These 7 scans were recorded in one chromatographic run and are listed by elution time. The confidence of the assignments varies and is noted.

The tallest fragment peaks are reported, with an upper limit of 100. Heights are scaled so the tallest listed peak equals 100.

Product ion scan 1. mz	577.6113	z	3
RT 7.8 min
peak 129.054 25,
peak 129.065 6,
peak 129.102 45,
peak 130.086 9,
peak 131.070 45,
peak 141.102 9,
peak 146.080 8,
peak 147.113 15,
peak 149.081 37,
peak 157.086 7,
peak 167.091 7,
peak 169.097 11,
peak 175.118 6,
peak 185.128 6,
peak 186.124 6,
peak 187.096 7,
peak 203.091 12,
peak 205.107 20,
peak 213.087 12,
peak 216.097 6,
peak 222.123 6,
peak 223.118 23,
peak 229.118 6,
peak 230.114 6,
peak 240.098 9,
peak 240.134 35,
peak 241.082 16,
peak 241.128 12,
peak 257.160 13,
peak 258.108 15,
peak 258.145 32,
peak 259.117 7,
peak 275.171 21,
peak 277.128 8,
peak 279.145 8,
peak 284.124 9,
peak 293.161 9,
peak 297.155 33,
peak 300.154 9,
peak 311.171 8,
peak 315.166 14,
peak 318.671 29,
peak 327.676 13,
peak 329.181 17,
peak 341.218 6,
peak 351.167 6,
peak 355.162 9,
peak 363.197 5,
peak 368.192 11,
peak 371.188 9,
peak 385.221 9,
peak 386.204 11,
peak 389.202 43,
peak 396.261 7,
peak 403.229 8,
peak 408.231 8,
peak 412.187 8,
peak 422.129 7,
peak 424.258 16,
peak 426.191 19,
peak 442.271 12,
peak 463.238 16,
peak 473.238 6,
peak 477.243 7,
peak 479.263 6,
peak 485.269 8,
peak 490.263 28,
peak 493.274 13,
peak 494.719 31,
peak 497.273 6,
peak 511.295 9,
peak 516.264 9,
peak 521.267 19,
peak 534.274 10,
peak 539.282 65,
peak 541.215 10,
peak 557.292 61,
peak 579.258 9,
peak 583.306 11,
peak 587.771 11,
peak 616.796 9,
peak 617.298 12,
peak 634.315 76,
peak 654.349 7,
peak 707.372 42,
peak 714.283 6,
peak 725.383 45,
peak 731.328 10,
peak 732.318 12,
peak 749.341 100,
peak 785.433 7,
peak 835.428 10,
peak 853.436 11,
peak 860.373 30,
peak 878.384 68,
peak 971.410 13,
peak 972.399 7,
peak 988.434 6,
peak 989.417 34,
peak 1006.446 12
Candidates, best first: {"EKALDPAQEN(+0.98)GSSQQK": "99%"}
Bond coverage: 12 of 15
Fragment ions: 129.102 [y1-H2O], 130.086 [y1-NH3], 141.102 [PA-CO internal], 147.113 [y1], 169.097 [PA internal], 185.128 [AL internal], 213.087 [DP internal], 216.097 [SQ internal], 229.118 [LD internal], 230.114 [QE-CO internal], 240.098 [QE-H2O internal], 240.134 [b2-H2O], 257.160 [y2-H2O], 258.108 [QE internal], 258.145 [b2], 275.171 [y2], 284.124 [DPA internal], 297.155 [PAQ internal], 300.154 [ALD internal], 311.171 [b3-H2O], 318.671 [b6-H2O^2], 327.676 [b6^2], 329.181 [b3], 363.197 [b7^2], 385.221 [y3-H2O], 386.204 [y3-NH3], 403.229 [y3], 424.258 [b4-H2O], 473.238 [y4-NH3], 490.263 [y4], 494.719 [y9-H2O^2], 539.282 [b5-H2O], 557.292 [b5], 579.258 [y11-NH3^2], 587.771 [y11^2], 634.315 [y6], 654.349 [b6], 707.372 [b7-H2O], 725.383 [b7], 731.328 [y7-H2O], 732.318 [y7-NH3], 749.341 [y7], 835.428 [b8-H2O], 853.436 [b8], 860.373 [y8-H2O], 878.384 [y8], 988.434 [y9-H2O], 989.417 [y9-NH3], 1006.446 [y9]

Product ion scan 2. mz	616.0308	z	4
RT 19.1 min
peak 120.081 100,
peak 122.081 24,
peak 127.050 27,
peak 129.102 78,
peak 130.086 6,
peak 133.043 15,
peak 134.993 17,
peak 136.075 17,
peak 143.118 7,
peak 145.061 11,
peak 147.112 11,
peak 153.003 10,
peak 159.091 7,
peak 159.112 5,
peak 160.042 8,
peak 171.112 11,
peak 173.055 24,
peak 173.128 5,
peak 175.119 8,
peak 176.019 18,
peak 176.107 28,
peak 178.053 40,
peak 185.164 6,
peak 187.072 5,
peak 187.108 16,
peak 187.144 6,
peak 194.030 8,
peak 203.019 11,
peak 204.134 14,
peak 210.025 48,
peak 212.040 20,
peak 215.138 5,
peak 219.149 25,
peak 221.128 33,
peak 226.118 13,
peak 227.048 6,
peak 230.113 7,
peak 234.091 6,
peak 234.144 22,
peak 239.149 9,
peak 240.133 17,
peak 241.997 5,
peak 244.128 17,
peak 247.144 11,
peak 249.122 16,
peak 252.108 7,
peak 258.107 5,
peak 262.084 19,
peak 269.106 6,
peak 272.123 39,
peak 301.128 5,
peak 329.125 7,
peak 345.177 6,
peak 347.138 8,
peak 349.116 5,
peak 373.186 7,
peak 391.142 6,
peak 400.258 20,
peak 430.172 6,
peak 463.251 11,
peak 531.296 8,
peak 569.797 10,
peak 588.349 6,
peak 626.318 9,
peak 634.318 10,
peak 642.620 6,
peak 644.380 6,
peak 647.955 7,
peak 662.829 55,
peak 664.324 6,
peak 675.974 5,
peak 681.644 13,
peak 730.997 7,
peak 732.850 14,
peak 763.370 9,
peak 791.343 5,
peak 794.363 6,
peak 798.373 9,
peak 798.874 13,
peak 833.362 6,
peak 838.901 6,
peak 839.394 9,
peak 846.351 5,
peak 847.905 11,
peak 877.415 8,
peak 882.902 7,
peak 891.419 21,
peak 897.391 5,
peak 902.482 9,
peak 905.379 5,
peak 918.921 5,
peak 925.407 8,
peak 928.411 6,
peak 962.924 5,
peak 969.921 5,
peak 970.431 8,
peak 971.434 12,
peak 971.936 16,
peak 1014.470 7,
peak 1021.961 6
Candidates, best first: {"GDVFTC(+57.02)SVMHEALHNHYTQKS": "99%"}
Bond coverage: 15 of 20
Fragment ions: 120.081 [immonium F], 133.043 [immonium C(cam)], 136.075 [immonium Y], 145.061 [a2], 173.055 [b2], 234.144 [y2], 244.128 [a3], 272.123 [b3], 329.125 [C(+57.02)SV-H2O internal], 345.177 [y3-NH3], 347.138 [C(+57.02)SV internal], 349.116 [TC(+57.02)S internal], 373.186 [y6-H2O^2], 463.251 [y4], 626.318 [y5], 647.955 [y16^3], 664.324 [y11^2], 681.644 [y17^3], 732.850 [y12^2], 763.370 [y6], 798.373 [y13^2], 798.874 [y13^2 isotope], 838.901 [y14-H2O^2], 839.394 [y14-NH3^2], 847.905 [y14^2], 877.415 [y7], 882.902 [y15-NH3^2], 891.419 [y15^2], 962.924 [y16-NH3^2], 971.434 [y16^2], 971.936 [y16^2 isotope], 1014.470 [y8], 1021.961 [y17^2]

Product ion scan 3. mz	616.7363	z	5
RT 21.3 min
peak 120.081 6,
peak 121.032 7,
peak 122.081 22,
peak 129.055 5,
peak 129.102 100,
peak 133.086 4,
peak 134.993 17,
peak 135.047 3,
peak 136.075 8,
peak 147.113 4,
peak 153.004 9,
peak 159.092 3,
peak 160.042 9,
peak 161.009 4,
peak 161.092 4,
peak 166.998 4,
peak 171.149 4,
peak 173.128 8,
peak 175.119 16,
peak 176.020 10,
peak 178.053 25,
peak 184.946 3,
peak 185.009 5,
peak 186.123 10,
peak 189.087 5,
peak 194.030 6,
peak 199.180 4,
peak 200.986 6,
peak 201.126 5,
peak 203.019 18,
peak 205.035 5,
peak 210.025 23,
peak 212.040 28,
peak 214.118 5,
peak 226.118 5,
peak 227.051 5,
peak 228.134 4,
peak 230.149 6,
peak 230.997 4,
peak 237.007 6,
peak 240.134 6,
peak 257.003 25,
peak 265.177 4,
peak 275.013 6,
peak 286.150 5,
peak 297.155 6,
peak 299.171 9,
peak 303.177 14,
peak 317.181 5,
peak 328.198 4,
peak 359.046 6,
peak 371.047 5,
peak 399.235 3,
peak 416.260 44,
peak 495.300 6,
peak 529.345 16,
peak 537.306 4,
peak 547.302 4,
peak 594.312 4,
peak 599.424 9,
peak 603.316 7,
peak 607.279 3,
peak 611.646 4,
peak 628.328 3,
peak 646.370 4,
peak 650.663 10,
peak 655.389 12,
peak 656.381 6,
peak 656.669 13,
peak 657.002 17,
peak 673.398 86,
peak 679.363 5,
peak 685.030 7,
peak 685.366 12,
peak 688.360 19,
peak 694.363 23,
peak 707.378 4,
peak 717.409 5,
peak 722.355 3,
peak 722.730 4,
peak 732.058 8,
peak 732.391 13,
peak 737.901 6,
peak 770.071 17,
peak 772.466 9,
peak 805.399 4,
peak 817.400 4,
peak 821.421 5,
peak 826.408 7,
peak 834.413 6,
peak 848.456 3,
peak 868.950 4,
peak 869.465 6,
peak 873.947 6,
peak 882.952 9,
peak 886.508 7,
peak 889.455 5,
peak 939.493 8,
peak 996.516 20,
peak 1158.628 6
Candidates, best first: {"STKPGAAPTEHKGLVPHN(+0.98)GSLINVGSLLQR": "80%", "none of these": "20%"}
Fragment ions: 159.092 [b3^2], 161.092 [a2], 175.119 [y1], 189.087 [b2], 226.118 [PGA internal], 240.134 [AAP internal], 265.177 [y4^2], 286.150 [y2-NH3], 297.155 [PGAA internal], 299.171 [b3-H2O], 303.177 [y2], 317.181 [b3], 328.198 [y6-H2O^2], 399.235 [y3-NH3], 416.260 [y3], 529.345 [y4], 594.312 [b12-H2O^2], 603.316 [b12^2], 607.279 [PHN(+0.98)GSL internal], 655.389 [y6-H2O], 656.669 [b20^3], 657.002 [b20^3 isotope], 673.398 [y6], 679.363 [b14-H2O^2], 694.363 [b21^3], 732.058 [b22^3], 732.391 [b22^3 isotope], 737.901 [b15^2], 770.071 [b23^3], 772.466 [y7], 886.508 [y8]

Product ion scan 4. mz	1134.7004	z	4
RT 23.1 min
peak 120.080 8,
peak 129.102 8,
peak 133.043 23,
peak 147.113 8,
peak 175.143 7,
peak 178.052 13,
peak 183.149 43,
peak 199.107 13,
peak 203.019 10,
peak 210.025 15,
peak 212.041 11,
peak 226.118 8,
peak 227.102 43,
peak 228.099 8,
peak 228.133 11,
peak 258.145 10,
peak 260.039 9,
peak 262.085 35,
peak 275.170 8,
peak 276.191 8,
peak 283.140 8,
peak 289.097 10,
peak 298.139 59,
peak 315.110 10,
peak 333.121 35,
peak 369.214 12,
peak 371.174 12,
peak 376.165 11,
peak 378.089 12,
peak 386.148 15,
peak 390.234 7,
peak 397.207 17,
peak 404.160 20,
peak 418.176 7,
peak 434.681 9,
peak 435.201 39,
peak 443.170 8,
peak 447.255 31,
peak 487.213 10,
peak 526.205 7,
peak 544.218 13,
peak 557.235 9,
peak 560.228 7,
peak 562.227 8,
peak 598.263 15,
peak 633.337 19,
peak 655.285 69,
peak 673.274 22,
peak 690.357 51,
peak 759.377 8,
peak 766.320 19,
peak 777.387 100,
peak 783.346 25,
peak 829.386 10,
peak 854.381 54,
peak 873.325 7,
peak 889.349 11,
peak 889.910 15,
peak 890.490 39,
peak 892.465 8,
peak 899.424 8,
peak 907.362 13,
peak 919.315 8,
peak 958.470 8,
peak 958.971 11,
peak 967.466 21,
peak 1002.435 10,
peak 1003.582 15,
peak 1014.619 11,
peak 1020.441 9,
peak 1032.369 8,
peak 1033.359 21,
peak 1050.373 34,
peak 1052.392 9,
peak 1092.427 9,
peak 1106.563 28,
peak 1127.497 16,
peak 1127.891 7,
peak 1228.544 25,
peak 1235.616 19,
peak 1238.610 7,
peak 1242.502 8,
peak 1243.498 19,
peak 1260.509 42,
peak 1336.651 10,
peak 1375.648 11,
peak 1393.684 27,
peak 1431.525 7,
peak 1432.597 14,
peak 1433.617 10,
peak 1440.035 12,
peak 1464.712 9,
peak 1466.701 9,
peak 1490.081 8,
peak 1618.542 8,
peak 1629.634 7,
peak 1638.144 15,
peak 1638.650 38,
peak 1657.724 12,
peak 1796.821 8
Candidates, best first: {"LNSGDWGC(+57.02)C(+57.02)PIPEAVC(+57.02)C(+57.02)SDNQHC(+57.02)C(+57.02)PQGFTC(+57.02)LAQGYC(+57.02)QK at M+1": "35%", "LNSGDWGC(+57.02)C(+57.02)PIPEAVC(+57.02)C(+57.02)SDN(+0.98)QHC(+57.02)C(+57.02)PQGFTC(+57.02)LAQGYC(+57.02)QK": "30%", "LNSGDWGC(+57.02)C(+57.02)PIPEAVC(+57.02)C(+57.02)SDNQ(+0.98)HC(+57.02)C(+57.02)PQGFTC(+57.02)LAQGYC(+57.02)QK": "10%", "none of these": "25%"}
Fragment ions for the leading candidate: 120.080 [immonium F], 129.102 [y1-H2O], 133.043 [immonium C(cam)], 147.113 [y1], 228.133 [b2], 258.145 [y2-NH3], 275.170 [y2], 283.140 [PQG internal], 298.139 [b3-NH3], 371.174 [C(+57.02)PI internal], 378.089 [GC(+57.02)C(+57.02) internal], 386.148 [C(+57.02)PQ internal], 397.207 [PEAV internal], 418.176 [y3-NH3], 435.201 [y3], 443.170 [C(+57.02)PQG internal], 487.213 [b5], 557.235 [PEAVC(+57.02) internal], 598.263 [y4], 655.285 [y5], 766.320 [y6-NH3], 783.346 [y6], 854.381 [y7], 873.325 [b8-NH3], 967.466 [y8], 1032.369 [b9-H2O], 1033.359 [b9-NH3], 1050.373 [b9], 1092.427 [y27^3], 1127.497 [y9], 1228.544 [y10], 1242.502 [b11-H2O], 1243.498 [b11-NH3], 1260.509 [b11], 1431.525 [y23-NH3^2], 1440.035 [y23^2], 1629.634 [y27-NH3^2], 1638.144 [y27^2], 1638.650 [y27^2 isotope], 1657.724 [y14]

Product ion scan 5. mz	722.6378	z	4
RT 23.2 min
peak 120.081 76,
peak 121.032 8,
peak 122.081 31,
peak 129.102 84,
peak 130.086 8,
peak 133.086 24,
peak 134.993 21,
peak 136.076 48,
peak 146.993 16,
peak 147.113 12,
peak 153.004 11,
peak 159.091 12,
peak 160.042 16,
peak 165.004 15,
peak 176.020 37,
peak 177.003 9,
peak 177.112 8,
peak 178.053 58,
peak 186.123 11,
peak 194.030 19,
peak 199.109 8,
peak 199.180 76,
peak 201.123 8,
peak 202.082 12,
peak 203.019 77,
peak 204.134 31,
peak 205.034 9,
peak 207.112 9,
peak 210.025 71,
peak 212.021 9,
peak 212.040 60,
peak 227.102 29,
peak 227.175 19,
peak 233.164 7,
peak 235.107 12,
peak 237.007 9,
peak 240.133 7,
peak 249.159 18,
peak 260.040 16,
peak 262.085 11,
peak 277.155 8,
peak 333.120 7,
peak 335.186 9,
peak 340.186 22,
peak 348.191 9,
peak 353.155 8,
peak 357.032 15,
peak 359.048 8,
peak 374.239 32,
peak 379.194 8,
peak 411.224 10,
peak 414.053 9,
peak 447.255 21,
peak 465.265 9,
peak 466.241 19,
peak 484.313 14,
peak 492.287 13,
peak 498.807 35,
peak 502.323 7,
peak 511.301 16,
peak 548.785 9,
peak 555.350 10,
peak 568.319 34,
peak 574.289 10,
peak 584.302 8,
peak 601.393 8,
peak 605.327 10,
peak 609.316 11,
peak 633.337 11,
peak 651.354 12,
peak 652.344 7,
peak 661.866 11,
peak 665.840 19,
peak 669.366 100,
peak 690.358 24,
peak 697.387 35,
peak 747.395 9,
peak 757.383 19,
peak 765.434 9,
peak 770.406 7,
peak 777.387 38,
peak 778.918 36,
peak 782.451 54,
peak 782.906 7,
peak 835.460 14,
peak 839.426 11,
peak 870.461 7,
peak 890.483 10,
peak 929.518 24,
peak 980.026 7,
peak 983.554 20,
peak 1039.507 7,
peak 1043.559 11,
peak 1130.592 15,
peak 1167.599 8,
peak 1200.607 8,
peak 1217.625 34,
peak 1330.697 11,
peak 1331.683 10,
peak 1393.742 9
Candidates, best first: {"LIKEAGKQDPELAYISSNFITGHGIGK at M+1": "99%"}
Bond coverage: 19 of 26
Fragment ions: 120.081 [immonium F], 129.102 [y1-H2O], 130.086 [y1-NH3], 136.076 [immonium Y], 147.113 [y1], 186.123 [y2-H2O], 199.109 [PE-CO internal], 199.180 [a2], 201.123 [IS internal], 202.082 [SN internal], 204.134 [y2], 207.112 [AY-CO internal], 227.102 [PE internal], 227.175 [b2], 235.107 [AY internal], 249.159 [YI-CO internal], 277.155 [YI internal], 335.186 [y7^2], 340.186 [PEL internal], 348.191 [LAY internal], 353.155 [TGHG internal], 374.239 [y4], 411.224 [PELA internal], 465.265 [y9^2], 484.313 [b4], 511.301 [y5], 555.350 [b5], 568.319 [y6], 574.289 [PELAY internal], 605.327 [b11^2], 609.316 [y12^2], 651.354 [y7-H2O], 652.344 [y7-NH3], 661.866 [b12^2], 669.366 [y7], 697.387 [b13^2], 747.395 [y14^2], 770.406 [b14-NH3^2], 778.918 [b14^2], 782.451 [y8], 782.906 [y15^2], 835.460 [b15^2], 870.461 [b16-NH3^2], 929.518 [y9], 983.554 [b9], 1043.559 [y10], 1130.592 [y11], 1200.607 [y12-NH3], 1217.625 [y12]

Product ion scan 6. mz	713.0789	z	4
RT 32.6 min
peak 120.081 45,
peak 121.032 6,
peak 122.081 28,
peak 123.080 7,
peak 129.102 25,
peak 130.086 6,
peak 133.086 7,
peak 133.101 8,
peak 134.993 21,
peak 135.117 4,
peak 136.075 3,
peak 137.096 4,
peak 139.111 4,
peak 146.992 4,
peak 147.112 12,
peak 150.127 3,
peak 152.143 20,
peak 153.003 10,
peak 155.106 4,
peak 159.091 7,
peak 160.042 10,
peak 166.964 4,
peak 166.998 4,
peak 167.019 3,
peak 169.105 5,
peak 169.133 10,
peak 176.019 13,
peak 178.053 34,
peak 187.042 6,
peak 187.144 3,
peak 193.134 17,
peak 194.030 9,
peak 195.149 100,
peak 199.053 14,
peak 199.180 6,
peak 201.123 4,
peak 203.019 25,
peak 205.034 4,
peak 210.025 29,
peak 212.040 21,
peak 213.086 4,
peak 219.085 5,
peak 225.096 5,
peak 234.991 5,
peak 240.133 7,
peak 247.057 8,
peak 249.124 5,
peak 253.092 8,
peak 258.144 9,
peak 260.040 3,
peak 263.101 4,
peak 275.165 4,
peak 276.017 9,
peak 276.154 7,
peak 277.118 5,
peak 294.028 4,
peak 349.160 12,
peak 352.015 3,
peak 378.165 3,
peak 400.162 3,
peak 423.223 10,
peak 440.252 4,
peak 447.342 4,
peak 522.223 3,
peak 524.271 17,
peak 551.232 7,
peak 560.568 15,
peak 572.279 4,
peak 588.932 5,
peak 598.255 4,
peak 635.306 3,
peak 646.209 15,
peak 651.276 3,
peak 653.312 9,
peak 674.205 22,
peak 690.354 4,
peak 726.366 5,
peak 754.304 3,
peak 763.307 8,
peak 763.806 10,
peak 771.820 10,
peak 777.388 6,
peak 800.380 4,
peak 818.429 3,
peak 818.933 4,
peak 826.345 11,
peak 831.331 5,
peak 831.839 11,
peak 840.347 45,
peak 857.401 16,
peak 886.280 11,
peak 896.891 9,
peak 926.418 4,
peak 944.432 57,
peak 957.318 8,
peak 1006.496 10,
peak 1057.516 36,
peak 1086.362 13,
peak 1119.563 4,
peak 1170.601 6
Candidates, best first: {"C(+39.99)MFDHPDAEKTLNHLISGFETFEK": "70%", "none of these": "30%"}
Fragment ions: 120.081 [immonium F], 129.102 [y1-H2O], 130.086 [y1-NH3], 147.112 [y1], 247.057 [a2], 258.144 [y2-H2O], 276.154 [y2], 378.165 [FET internal], 400.162 [FDH internal], 423.223 [y3], 524.271 [y4], 560.568 [b14^3], 635.306 [y5-H2O], 646.209 [a5], 653.312 [y5], 674.205 [b5], 763.307 [b13-NH3^2], 763.806 [b13-NH3^2 isotope], 771.820 [b13^2], 800.380 [y6], 831.839 [b14-NH3^2], 840.347 [b14^2], 857.401 [y7], 886.280 [b7], 896.891 [b15^2], 926.418 [y8-H2O], 944.432 [y8], 957.318 [b8], 1057.516 [y9], 1086.362 [b9], 1170.601 [y10]

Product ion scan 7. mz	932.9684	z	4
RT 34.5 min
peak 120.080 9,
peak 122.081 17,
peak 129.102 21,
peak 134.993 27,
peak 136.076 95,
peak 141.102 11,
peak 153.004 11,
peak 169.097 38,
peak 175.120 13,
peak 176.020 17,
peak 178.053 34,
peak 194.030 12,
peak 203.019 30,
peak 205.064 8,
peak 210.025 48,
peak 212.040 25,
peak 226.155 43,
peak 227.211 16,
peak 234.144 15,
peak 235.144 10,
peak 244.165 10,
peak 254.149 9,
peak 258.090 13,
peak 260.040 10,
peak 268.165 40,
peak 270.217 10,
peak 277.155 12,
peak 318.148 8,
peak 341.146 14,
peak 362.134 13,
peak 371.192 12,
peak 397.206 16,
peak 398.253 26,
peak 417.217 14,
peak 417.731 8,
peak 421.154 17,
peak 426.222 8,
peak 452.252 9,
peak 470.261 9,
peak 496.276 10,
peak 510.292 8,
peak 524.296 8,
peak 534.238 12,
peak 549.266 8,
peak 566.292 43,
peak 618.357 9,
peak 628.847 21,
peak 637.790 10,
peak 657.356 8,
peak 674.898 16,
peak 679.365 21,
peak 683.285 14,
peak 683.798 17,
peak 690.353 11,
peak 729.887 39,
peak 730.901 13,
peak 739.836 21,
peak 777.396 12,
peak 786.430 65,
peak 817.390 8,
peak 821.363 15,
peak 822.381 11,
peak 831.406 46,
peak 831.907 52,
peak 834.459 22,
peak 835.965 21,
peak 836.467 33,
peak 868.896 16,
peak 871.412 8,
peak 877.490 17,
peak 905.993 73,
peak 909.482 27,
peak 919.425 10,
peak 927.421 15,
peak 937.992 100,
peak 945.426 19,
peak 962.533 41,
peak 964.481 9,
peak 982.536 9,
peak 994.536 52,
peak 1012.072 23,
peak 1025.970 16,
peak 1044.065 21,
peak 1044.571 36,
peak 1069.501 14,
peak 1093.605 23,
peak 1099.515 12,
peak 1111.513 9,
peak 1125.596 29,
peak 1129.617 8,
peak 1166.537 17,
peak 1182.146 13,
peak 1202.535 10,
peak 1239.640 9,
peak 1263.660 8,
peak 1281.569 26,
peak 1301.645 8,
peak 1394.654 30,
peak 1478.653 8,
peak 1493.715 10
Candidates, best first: {"ESYPKPDQPC(+57.02)YLYVIGM(+15.99)VLTTPLPDELNFRR at M+1": "99%"}
Bond coverage: 15 of 30
Fragment ions: 120.080 [immonium F], 136.076 [immonium Y], 175.120 [y1], 318.148 [IGM(+15.99) internal], 341.146 [PDQ internal], 362.134 [b3-H2O], 417.217 [VIGM(+15.99) internal], 417.731 [y6^2], 421.154 [PC(+57.02)Y internal], 534.238 [PC(+57.02)YL internal], 566.292 [PKPDQ internal], 628.847 [y10^2], 679.365 [y11^2], 683.285 [b11^2], 729.887 [y12^2], 739.836 [b12^2], 786.430 [y13^2], 821.363 [b13^2], 834.459 [y6], 835.965 [y14^2], 836.467 [y14^2 isotope], 905.993 [y16-CH4SO^2], 909.482 [y15^2], 927.421 [b8-H2O], 937.992 [y16^2], 945.426 [b8], 962.533 [y17-CH4SO^2], 994.536 [y17^2], 1012.072 [y18-CH4SO^2], 1044.065 [y18^2], 1044.571 [y18^2 isotope], 1093.605 [y19-CH4SO^2], 1125.596 [y19^2], 1182.146 [y20^2], 1202.535 [b10], 1239.640 [y10-NH3], 1263.660 [y21^2], 1478.653 [b12]

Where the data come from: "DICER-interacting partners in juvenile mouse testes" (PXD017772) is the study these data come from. Source organism: Mus musculus. The study asks which proteins interact with the endonuclease DICER in male germ cells, as part of work on DICER's role in processing pericentric major satellite repeat transcripts during spermatogenesis. DICER was immunoprecipitated from juvenile mouse testis lysate in two replicates and compared with a rabbit IgG control immunoprecipitation. Sample details: material: testis lysate; time: 17-18 days postpartum; treatment: anti-DICER immunoprecipitation; extract: immunoprecipitate, on-bead trypsin digest. Digestion was done with trypsin. The spectra come from Q Exactive HF-X, and fragmentation was by HCD.